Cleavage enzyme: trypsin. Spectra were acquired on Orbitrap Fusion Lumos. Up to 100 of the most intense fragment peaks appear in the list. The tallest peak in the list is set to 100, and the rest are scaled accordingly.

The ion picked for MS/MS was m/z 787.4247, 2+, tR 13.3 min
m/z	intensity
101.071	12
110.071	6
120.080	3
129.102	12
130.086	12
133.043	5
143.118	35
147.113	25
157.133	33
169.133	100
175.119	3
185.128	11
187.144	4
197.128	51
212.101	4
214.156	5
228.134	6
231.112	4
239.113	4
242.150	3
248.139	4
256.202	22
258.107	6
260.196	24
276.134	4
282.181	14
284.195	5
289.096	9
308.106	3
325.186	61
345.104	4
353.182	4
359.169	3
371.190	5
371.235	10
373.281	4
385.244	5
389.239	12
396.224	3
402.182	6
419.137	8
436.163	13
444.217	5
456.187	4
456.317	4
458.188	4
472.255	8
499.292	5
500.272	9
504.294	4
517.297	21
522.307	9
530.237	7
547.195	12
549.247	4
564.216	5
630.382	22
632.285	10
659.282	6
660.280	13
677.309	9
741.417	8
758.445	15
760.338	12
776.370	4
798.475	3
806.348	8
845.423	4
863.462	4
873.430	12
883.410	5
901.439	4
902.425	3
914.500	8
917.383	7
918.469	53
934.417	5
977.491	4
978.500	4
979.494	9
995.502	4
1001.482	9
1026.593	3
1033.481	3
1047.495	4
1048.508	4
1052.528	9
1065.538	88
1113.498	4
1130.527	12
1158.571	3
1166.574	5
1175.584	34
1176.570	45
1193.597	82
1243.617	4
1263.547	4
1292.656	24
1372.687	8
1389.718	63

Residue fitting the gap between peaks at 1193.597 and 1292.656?
A residue mass of 99.068, that of valine (V), matches the observed gap of 99.059.

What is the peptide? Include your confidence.
1. ALPVQFC(+57.02)QLQELK - 0.99

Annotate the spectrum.
- 169.133: int(PV-CO)
- 1065.538: y8
- 1193.597: y9
- 1389.718: y11
- 325.186: int(PVQ)
- 918.469: y7
- 197.128: int(PV)
- 1176.570: y9-NH3
- 1175.584: y9-H2O
- 157.133: a2
- 147.113: y1
- 260.196: y2
- 1292.656: y10
- 630.382: y5
- 517.297: y4
- 758.445: y6
- 282.181: b3
- 436.163: int(QFC(+57.02))
- 101.071: immonium Q
- 389.239: y3
- 760.338: int(PVQFC(+57.02)Q)
- 129.102: y1-H2O
- 130.086: y1-NH3
- 185.128: b2
- 632.285: int(PVQFC(+57.02))
- 500.272: y4-NH3
- 289.096: int(C(+57.02)Q)
- 472.255: int(PVQF)
- 741.417: y6-NH3
- 1372.687: y11-NH3
- 530.237: int(C(+57.02)QLQ)
- 402.182: int(C(+57.02)QL)
- 258.107: int(QE)
- 228.134: int(VQ)
- 499.292: y4-H2O
- 133.043: immonium C(cam)
- 214.156: int(QL-CO)
- 371.190: int(LQE)
- 549.247: int(FC(+57.02)QL)
- 1048.508: y8-NH3
- 276.134: int(QF)
- 901.439: y7-NH3
- 353.182: int(LQE-H2O)
- 248.139: int(QF-CO)
- 120.080: immonium F
- 242.150: int(QL)
- 308.106: int(FC(+57.02))